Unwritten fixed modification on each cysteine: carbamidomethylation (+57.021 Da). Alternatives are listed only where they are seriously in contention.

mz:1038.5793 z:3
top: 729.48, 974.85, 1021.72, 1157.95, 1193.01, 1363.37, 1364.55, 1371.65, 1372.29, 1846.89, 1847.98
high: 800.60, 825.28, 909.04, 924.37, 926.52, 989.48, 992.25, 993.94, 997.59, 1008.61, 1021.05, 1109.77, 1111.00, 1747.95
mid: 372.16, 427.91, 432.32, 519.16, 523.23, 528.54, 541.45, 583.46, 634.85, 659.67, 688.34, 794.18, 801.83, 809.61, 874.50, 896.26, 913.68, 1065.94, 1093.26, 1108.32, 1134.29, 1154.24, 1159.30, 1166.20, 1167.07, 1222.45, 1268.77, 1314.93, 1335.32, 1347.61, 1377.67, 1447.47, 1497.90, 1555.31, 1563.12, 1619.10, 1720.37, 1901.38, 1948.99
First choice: (+26.02)-SGGPVVVLVQLEREEEVTGPVIAPLFPQK - 0.25
Neutral mass: 3112.716 Da
Annotated peaks: 1157.95 b22²⁺, 1371.65 b26²⁺, 1847.98 b17+i, 729.48 y6, 1846.89 b17, 974.85 b18²⁺, 1193.01 b23²⁺, 800.60 y7, 1109.77 y10, 1747.95 b16, 924.37 b17²⁺, 874.50 b16²⁺, 519.16 y4, 913.68 y8, 1619.10 b15, 794.18 y21³⁺, 523.23 b6, 372.16 y3

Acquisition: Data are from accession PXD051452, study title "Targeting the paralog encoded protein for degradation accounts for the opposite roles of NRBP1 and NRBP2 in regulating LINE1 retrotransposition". organism=Homo sapiens. Digestion was done with trypsin. MS2 resolution: low (0.5 m/z tolerance).